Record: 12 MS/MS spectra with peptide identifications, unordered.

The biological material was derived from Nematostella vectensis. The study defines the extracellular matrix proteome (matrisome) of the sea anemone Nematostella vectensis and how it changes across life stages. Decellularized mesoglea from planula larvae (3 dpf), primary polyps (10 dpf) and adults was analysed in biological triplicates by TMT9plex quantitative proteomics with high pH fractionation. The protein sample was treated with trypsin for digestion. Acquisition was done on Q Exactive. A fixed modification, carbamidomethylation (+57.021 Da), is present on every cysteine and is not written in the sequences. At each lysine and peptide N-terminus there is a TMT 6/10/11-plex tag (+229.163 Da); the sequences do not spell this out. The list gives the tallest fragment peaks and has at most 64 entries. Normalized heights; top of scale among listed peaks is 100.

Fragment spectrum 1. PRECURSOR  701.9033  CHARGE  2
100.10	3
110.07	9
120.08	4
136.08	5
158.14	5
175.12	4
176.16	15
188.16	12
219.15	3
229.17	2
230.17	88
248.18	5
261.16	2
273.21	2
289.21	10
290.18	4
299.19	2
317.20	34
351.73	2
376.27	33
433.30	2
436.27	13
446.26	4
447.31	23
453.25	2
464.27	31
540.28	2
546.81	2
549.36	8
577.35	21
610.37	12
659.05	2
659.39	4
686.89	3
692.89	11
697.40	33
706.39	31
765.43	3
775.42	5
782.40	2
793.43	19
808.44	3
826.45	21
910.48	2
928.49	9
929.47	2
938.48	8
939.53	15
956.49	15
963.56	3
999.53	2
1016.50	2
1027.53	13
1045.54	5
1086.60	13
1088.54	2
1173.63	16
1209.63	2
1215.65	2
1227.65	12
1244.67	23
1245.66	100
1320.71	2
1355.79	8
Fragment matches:
230.17,whole tag
317.20,b1
697.40,y4
376.27,y1
464.27,b2
706.39,b4
447.31,y2
826.45,y5
577.35,b3
793.43,b5
956.49,b6
939.53,y6
436.27,a2
1086.60,y7
1027.53,b7
610.37,y3
692.89,parent-H2O^2
289.21,a1
928.49,a6
938.48,b6-H2O
549.36,a3
136.08,imm Y
775.42,b5-H2O
120.08,imm F
446.26,b2-H2O
765.43,a5
808.44,y5-H2O
999.53,a7
261.16,internal FL
Proposed sequence: SFLESYAK
Confidence: near certain

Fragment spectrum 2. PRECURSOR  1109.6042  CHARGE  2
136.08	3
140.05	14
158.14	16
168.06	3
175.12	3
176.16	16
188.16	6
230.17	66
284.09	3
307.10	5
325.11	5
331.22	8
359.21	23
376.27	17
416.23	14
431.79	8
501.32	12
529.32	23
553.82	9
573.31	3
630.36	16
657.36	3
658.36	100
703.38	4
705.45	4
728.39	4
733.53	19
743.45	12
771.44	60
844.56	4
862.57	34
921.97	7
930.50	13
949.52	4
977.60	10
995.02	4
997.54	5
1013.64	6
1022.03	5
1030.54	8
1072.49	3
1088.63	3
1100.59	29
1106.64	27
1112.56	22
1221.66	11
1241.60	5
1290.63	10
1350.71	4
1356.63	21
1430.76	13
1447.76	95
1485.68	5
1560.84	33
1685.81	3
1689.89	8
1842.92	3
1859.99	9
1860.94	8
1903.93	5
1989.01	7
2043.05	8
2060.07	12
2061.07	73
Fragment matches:
658.36,b4
1447.76,y8
230.17,whole tag
771.44,b5
862.57,y3
1560.84,y9
1100.59,parent-H2O^2
1106.64,y5
359.21,b1
529.32,b3
1112.56,b8
1356.63,b10
733.53,y2
376.27,y1
630.36,a4
416.23,b2
930.50,y12^2
501.32,a3
743.45,a5
1221.66,y6
977.60,y4
1859.99,y12
331.22,a1
1689.89,y10
921.97,b12^2
1485.68,b11
997.54,b7
1241.60,b9
844.56,y3-H2O
1350.71,y7
1842.92,b12
1088.63,y5-H2O
Proposed sequence: EGLELPEDEDEKK
Confidence: near certain

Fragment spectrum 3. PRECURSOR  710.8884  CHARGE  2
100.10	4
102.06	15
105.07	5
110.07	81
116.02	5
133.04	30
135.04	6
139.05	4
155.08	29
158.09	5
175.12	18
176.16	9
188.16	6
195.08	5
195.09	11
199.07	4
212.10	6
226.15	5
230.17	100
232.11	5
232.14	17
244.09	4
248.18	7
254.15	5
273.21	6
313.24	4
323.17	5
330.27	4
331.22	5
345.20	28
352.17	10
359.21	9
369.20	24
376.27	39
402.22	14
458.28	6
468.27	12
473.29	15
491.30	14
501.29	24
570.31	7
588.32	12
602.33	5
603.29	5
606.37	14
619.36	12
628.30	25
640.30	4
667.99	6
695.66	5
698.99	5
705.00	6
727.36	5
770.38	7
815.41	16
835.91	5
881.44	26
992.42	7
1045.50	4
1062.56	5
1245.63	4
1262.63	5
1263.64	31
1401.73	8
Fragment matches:
230.17,whole tag
376.27,y1
815.41,b6
102.06,imm E
606.37,y3
359.21,b1
1062.56,y8
331.22,a1
1045.50,b8
Proposed sequence: ENGGIDTEK
Confidence: very likely

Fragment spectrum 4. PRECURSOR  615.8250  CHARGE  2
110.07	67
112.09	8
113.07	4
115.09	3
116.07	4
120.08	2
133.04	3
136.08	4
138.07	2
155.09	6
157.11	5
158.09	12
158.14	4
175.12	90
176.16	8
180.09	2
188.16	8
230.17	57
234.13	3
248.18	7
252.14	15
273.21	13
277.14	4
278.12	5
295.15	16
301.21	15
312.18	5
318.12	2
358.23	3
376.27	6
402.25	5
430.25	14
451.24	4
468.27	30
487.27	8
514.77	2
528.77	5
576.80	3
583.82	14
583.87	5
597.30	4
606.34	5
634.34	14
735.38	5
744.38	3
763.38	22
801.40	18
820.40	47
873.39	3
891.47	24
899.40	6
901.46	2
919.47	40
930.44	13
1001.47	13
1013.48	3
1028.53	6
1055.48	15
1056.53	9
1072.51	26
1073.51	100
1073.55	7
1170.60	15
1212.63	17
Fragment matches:
175.12,y1
110.07,imm H
230.17,whole tag
820.40,b6
919.47,b7
468.27,y4
891.47,a7
763.38,b5
801.40,y7
295.15,y2-NH3
301.21,b1
634.34,b4
430.25,b2
930.44,y8
273.21,a1
158.09,y1-NH3
1056.53,b8
112.09,imm R-NH3
487.27,b3
1028.53,a8
528.77,b8^2
312.18,y2
606.34,a4
402.25,a2
157.11,y1-H2O
735.38,a5
451.24,y4-NH3
597.30,y5
744.38,y6
120.08,imm F
901.46,b7-H2O
Proposed sequence: AEGFEGVHR
Confidence: near certain

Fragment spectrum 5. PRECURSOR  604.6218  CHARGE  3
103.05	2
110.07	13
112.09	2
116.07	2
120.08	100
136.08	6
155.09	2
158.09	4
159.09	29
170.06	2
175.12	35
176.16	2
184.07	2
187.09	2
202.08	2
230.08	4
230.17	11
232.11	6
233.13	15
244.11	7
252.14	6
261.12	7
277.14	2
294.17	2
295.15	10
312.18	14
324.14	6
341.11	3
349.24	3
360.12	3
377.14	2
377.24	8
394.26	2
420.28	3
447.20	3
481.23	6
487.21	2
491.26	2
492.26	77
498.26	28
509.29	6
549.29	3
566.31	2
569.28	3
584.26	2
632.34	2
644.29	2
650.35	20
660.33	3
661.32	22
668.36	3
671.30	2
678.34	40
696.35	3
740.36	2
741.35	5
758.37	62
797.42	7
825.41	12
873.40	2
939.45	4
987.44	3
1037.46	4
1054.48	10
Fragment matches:
120.08,imm F
492.26,b2
758.37,y5
678.34,b3
175.12,y1
159.09,imm W
498.26,y3
661.32,y4
650.35,a3
233.13,internal PY-CO
312.18,y2
110.07,imm H
825.41,b4
230.17,whole tag
1054.48,b6
295.15,y2-NH3
377.24,b1
797.42,a4
261.12,internal PY
136.08,imm Y
324.14,internal WH
481.23,y3-NH3
741.35,y5-NH3
158.09,y1-NH3
939.45,b5
230.08,internal ND
1037.46,b6-NH3
349.24,a1
987.44,y7
660.33,b3-H2O
447.20,internal PYW
202.08,internal ND-CO
873.40,y6
112.09,imm R-NH3
644.29,y4-NH3
584.26,internal PYWH
294.17,y2-H2O
487.21,internal YWH
377.14,internal FND
Proposed sequence: FDWFNDPYWHR
Confidence: near certain

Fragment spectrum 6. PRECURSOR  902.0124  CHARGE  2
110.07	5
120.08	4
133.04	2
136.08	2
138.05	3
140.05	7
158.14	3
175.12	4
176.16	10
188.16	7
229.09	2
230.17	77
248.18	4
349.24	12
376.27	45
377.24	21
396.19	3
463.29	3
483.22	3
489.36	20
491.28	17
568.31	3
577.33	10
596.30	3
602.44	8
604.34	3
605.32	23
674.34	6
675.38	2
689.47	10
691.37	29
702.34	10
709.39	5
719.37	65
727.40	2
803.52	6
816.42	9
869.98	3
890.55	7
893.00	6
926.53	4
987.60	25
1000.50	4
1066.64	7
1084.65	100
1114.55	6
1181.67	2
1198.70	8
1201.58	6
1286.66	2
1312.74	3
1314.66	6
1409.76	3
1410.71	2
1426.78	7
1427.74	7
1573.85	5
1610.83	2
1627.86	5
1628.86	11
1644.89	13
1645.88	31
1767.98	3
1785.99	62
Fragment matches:
1084.65,y8
230.17,whole tag
719.37,b4
376.27,y1
691.37,a4
987.60,y7
605.32,b3
377.24,b1
489.36,y2
491.28,b2
349.24,a1
577.33,a3
689.47,y4
702.34,b4-NH3
816.42,b5
602.44,y3
1198.70,y9
1427.74,b11
1066.64,y8-H2O
890.55,y6
1426.78,y11
803.52,y5
893.00,parent-H2O^2
1314.66,b10
1201.58,b9
1114.55,b8
1000.50,b7
120.08,imm F
1312.74,y10
396.19,internal NPPS
483.22,internal PPSNS
463.29,a2
596.30,internal PPSNSL
1181.67,y9-NH3
1410.71,b11-NH3
229.09,internal NN
1286.66,a10
Proposed sequence: FNNNPPSNSLLK
Confidence: near certain

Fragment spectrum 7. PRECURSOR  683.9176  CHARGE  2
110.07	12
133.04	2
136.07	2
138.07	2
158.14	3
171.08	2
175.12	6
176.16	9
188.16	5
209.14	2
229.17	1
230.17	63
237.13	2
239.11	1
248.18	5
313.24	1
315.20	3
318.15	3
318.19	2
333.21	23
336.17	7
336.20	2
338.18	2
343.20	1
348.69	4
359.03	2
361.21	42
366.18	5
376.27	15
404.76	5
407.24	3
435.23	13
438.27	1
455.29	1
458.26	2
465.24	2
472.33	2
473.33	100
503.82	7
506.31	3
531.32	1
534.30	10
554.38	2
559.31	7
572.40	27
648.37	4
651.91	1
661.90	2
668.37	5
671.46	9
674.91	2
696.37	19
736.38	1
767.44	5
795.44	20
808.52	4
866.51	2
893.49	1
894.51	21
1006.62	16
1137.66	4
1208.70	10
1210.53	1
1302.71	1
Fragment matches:
473.33,y2
230.17,whole tag
361.21,b1
572.40,y3
333.21,a1
894.51,b6
795.44,b5
696.37,b4
1006.62,y7
376.27,y1
435.23,internal PTHV
110.07,imm H
534.30,internal PTHVV
671.46,y4
336.17,internal PTH
559.31,b3
503.82,y7^2
668.37,a4
404.76,y5^2
767.44,a5
808.52,y5
348.69,b4^2
318.15,internal PTH-H2O
237.13,internal HV
674.91,parent-H2O^2
554.38,y3-H2O
336.20,internal HVV
866.51,a6
209.14,internal HV-CO
338.18,internal THV
458.26,b2
239.11,internal TH
531.32,a3
455.29,y6^2
Proposed sequence: MPTHVVPK
Confidence: near certain

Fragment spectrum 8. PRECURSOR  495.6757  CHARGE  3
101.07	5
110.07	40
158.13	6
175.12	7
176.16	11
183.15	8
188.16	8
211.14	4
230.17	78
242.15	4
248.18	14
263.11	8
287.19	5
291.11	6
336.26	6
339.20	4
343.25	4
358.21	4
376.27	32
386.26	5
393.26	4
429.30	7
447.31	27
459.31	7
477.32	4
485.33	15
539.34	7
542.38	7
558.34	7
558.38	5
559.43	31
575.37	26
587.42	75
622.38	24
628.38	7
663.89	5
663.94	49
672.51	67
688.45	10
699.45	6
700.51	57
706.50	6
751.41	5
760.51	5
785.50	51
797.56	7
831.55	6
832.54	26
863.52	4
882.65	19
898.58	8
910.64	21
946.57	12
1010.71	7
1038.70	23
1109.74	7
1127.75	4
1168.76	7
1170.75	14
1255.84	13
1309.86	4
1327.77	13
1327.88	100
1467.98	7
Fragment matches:
230.17,whole tag
587.42,b1
672.51,a2
700.51,b2
785.50,y5
376.27,y1
559.43,a1
447.31,y2
575.37,y3
1038.70,b5
910.64,b4
882.65,a4
688.45,y4
183.15,internal IP-CO
898.58,y6
1010.71,a5
558.34,y3-NH3
797.56,b3
429.30,y2-H2O
1109.74,b6
101.07,imm Q
211.14,internal IP
242.15,internal LQ
393.26,y5^2
339.20,internal PLQ
Proposed sequence: KIPLQAK
Confidence: near certain

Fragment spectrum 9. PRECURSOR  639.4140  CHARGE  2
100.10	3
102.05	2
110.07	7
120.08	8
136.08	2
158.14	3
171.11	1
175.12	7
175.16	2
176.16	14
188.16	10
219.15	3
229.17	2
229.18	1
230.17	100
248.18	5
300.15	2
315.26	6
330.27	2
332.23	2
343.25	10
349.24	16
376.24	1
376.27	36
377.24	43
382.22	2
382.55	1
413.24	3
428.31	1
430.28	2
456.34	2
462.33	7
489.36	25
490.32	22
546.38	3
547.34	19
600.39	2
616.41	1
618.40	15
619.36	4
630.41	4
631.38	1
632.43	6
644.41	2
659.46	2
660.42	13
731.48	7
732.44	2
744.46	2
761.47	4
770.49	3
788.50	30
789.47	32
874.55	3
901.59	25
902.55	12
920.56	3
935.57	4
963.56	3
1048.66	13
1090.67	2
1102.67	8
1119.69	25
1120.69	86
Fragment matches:
230.17,whole tag
376.27,y1
789.47,b5
788.50,y5
489.36,y2
490.32,b2
902.55,b6
343.25,b1
120.08,imm F
462.33,a2
315.26,a1
761.47,a5
935.57,y6
630.41,parent-H2O^2
619.36,b3
546.38,y3
874.55,a6
413.24,internal ELGL
770.49,y5-H2O
659.46,y4
102.05,imm E
300.15,internal ELG
732.44,b4
Proposed sequence: IFELGLK
Confidence: near certain

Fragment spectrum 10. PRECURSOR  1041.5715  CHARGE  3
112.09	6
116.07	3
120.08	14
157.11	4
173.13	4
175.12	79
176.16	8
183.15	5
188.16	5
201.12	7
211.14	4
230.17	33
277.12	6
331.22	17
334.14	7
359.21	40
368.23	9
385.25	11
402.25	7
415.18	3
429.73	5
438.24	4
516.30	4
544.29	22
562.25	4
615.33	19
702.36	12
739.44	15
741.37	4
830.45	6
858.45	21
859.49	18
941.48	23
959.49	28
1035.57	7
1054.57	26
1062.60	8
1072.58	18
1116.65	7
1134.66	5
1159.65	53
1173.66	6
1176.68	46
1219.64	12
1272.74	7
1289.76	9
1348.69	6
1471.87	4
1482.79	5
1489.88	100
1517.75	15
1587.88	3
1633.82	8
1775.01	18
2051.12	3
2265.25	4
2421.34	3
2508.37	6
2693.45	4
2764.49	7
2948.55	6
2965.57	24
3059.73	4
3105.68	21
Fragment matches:
1489.88,y14
175.12,y1
1159.65,y11-NH3
1176.68,y11
359.21,b1
230.17,whole tag
959.49,b8
1054.57,b9-H2O
941.48,b8-H2O
544.29,b3
858.45,b7
615.33,b4
1072.58,b9
1775.01,y17
859.49,y16^2
331.22,a1
739.44,y7
120.08,imm F
1219.64,b10
702.36,b5
385.25,y3
1289.76,y12
368.23,y3-NH3
1633.82,b14
1062.60,y10-NH3
1035.57,parent-H2O^3
201.12,internal VT
1272.74,y12-NH3
334.14,internal FEG
402.25,a2
2764.49,y27
1173.66,y22-H2O^2
112.09,imm R-NH3
277.12,internal FE
2508.37,y24
1348.69,b11
830.45,a7
183.15,internal LP-CO
741.37,b6-H2O
157.11,y1-H2O
516.30,a3
173.13,internal VT-CO
2265.25,y21
2693.45,y26
1471.87,y14-H2O
211.14,internal LP
438.24,internal PPSR
1587.88,y15-NH3
2421.34,y23
415.18,internal EGLD
2051.12,y19
Proposed sequence: EANASGVTLFEGLDSILPPSRPSGLPLR
Confidence: near certain

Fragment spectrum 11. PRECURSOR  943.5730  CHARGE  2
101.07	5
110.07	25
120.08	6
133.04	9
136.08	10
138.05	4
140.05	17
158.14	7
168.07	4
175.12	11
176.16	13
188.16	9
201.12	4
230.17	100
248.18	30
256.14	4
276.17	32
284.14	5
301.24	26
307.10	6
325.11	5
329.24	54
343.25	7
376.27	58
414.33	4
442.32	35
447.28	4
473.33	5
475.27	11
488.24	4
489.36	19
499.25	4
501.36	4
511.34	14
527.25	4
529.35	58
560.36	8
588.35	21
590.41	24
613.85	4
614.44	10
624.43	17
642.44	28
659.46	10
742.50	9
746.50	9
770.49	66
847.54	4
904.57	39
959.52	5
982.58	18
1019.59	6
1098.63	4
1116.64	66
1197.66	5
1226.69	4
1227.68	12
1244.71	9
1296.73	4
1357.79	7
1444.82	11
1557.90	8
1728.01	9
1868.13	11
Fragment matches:
230.17,whole tag
1116.64,y9
770.49,b5
529.35,b3
376.27,y1
329.24,b1
904.57,y7
442.32,b2
642.44,b4
301.24,a1
590.41,y3
489.36,y2
982.58,b7
624.43,b4-H2O
511.34,b3-H2O
1227.68,y10-NH3
1444.82,y12
614.44,a4
742.50,a5
746.50,y5
1244.71,y10
1557.90,y13
1357.79,y11
1019.59,y8
101.07,imm Q
1197.66,b10
501.36,a3
1226.69,y10-H2O
414.33,a2
847.54,y6
1296.73,b11
613.85,y10-H2O^2
201.12,internal LS
1098.63,y9-H2O
527.25,internal PDGTGV
Proposed sequence: VLSIQPDGTGVTIK
Confidence: near certain

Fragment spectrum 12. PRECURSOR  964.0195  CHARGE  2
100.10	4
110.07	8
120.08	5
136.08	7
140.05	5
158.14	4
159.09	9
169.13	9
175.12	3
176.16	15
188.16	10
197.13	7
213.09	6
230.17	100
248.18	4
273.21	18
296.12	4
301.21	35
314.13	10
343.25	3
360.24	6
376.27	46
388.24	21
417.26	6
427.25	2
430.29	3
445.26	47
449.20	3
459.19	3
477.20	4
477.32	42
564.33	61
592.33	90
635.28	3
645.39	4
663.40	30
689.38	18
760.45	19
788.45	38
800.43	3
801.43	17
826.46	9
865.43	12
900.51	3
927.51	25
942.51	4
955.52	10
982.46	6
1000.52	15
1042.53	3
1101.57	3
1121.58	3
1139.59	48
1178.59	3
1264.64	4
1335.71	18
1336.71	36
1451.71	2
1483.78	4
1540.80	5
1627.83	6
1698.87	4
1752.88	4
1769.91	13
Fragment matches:
230.17,whole tag
592.33,b4
564.33,a4
1139.59,y7
445.26,b3
376.27,y1
477.32,y2
788.45,b6
301.21,b1
663.40,y3
927.51,y5
388.24,b2
760.45,a6
273.21,a1
1335.71,y9
689.38,b5
1000.52,b8
314.13,internal PDT
826.46,y4
159.09,imm W
169.13,internal PV-CO
136.08,imm Y
197.13,internal PV
417.26,a3
213.09,internal PD
360.24,a2
120.08,imm F
296.12,internal PDT-H2O
477.20,internal PDTY
645.39,y3-H2O
1264.64,b10
1042.53,y6
1101.57,b9
1121.58,y7-H2O
427.25,b3-H2O
Proposed sequence: ASGFPVPDTYWTK
Confidence: near certain